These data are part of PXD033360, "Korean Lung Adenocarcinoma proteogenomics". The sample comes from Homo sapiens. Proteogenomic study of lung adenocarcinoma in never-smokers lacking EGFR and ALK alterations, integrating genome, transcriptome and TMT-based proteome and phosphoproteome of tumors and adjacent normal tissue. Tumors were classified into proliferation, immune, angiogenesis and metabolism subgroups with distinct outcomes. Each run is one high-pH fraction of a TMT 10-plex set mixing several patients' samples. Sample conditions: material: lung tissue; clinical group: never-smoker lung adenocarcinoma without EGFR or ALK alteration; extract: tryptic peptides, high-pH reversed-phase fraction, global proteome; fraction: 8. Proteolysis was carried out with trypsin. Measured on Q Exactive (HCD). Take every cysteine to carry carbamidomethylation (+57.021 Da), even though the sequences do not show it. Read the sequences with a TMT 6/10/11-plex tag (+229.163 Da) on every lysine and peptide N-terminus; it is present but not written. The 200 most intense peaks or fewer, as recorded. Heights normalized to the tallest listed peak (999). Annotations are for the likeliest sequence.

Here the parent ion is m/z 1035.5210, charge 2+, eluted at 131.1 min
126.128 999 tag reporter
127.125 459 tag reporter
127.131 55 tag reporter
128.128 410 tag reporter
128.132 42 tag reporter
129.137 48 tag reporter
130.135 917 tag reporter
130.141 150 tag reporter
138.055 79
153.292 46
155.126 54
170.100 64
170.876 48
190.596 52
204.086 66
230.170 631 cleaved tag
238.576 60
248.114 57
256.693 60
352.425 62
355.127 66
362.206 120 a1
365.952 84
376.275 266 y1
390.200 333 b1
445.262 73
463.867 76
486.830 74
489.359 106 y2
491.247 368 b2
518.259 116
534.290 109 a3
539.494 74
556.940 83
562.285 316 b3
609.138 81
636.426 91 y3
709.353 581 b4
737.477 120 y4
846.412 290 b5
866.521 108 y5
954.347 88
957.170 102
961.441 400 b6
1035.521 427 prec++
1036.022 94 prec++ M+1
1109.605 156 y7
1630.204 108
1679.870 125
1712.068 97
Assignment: CTAFHDNEETFLK (0.99)
Calculated mass: 2069.0294 Da
Precursor error: -0.9 ppm
Cleavages seen: 11 of 12
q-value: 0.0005
Termini: one end was not made by the enzyme